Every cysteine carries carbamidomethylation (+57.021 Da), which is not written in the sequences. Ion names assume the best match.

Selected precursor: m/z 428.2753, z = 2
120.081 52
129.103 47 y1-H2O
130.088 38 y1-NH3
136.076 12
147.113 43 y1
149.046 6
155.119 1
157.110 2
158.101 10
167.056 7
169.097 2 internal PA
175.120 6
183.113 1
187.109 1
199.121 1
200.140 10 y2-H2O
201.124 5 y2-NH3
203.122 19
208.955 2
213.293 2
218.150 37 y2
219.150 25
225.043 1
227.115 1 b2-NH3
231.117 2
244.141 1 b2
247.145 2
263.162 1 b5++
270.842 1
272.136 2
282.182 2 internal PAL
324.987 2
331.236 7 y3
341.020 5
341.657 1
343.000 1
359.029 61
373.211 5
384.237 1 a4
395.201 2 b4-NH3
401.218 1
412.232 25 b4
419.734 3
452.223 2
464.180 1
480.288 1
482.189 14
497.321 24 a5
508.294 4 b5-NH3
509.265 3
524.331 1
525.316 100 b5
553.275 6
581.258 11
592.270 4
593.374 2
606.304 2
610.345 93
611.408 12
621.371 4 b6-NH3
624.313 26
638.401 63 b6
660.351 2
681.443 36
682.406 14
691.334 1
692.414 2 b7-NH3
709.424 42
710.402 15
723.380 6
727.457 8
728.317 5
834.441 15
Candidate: RSPALLAK (confidence 99%)
Modified residues: none
Calculated mass: 854.5338 Da
Mass error: +2.6 ppm
Bond coverage: 5 of 7
Precursor neutral mass: 854.536 Da
Likely interfering peptide: MVATYNR, 2+, precursor 427.71. Ions: y1 = 175.12, b2 = 231.12, y3 = 452.22, y4 = 553.28, y5 = 624.31, y6 = 723.38

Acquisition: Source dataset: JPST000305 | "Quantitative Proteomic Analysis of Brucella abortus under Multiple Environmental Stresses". Sample: Brucella abortus. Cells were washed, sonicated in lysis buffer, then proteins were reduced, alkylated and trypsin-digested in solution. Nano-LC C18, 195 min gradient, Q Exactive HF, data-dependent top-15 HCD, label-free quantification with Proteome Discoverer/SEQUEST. Experimental condition: strain: 104-M; material: cells. Proteins were cut into peptides with trypsin.